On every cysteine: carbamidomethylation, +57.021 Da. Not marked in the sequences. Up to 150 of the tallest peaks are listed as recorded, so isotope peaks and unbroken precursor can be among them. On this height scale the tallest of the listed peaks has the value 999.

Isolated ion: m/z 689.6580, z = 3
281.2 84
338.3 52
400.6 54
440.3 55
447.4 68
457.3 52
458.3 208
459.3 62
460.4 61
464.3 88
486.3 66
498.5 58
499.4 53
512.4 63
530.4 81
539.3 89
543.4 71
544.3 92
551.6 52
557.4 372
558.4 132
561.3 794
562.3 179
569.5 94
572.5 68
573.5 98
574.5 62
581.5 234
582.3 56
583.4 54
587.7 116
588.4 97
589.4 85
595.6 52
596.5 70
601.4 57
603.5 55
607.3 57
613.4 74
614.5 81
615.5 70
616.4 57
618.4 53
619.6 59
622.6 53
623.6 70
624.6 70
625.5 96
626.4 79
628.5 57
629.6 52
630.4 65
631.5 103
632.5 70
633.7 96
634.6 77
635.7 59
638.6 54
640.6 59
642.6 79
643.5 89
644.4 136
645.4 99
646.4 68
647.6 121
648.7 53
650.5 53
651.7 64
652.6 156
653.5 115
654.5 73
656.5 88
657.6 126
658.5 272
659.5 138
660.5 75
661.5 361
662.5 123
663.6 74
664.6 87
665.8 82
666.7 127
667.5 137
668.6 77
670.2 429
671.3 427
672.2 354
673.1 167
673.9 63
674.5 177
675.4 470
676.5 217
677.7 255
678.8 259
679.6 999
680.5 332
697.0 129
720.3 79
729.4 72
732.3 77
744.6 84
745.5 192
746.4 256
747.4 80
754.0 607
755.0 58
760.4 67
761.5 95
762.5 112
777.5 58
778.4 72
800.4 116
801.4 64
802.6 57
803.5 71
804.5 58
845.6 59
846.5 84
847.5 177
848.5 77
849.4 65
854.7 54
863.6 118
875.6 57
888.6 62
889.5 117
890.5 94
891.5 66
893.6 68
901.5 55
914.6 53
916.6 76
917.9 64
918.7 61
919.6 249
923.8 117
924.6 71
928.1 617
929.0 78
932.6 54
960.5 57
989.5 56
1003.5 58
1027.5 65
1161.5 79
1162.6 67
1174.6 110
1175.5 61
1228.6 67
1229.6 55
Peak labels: 464.3 is y4, 561.3 is y5 +P, 675.4 is y6 +N, 746.4 is y7 +A, 893.6 is y8 +F, 762.5 is y13²⁺, 863.6 is y15²⁺ +DS, 928.1 is y16²⁺ +E, 457.3 is b4, 544.3 is b5 +S, 1027.5 is b9, 1174.6 is b10 +F, 661.5 is b11²⁺ +F, 697.0 is b12²⁺ +A, 754.0 is b13²⁺ +N, 889.5 is b16²⁺ +PSS, 562.3 is y5 13C, 676.5 is y6 13C, 747.4 is y7 13C, 1175.5 is b10 13C
Best candidate: IVEDSPKEEFFANPSSDR - confident
Formula: C90H135N23O33
Precursor error: -3.4 ppm
Matched intensity: 25%
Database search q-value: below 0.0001

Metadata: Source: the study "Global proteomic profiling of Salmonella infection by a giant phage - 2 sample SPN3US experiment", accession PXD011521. Proteins were subjected to digestion with trypsin. MS/MS acquired on LTQ Orbitrap Velos. Low-resolution MS/MS; allow 0.5 m/z on fragment masses.